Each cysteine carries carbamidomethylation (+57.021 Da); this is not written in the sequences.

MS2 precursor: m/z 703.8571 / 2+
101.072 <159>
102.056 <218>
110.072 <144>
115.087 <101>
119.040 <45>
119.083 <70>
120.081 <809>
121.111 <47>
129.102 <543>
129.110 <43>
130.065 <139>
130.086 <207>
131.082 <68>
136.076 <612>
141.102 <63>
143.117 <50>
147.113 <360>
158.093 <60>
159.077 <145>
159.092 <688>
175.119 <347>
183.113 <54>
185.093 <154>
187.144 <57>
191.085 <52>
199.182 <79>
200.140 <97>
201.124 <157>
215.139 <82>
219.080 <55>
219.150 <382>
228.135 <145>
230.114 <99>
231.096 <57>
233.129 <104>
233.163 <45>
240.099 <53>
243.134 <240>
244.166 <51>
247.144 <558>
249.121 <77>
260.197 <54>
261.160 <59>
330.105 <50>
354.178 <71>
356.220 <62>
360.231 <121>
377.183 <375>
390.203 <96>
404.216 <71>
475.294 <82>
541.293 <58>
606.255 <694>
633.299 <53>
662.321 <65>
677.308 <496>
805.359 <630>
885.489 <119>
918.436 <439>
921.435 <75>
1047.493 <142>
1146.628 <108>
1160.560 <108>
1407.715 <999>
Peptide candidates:
1) VFLELQAPSSCR (prob. 99%)
PTMs: only the fixed ones
Error: -1.9 ppm
Intensity explained: 42%
Bond coverage: 7 of 11
Protein's organism: Trypanosoma brucei
Neutral mass: 1405.700 Da
Order not fixed by the main ion series: V1-F2, P8-C11
Fragment annotation: 101.072 is Imm-Q, 102.056 is Imm-E, 120.081 is Imm-F, 158.093 is y1-NH3, 175.119 is y1, 219.150 is a2, 247.144 is b2, 356.220 is int LEL, 360.231 is b3, 390.203 is int FLE, 606.255 is y5, 677.308 is y6, 805.359 is y7, 918.436 is y8, 1047.493 is y9, 1160.560 is y10

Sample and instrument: Taxon: Trypanosoma brucei. Sample details: material: cells; time: bloodstream form. Proteins were digested with trypsin. Measured on Q Exactive. Fragment m/z values are singly charged equivalents where a charge could be assigned, and as recorded otherwise.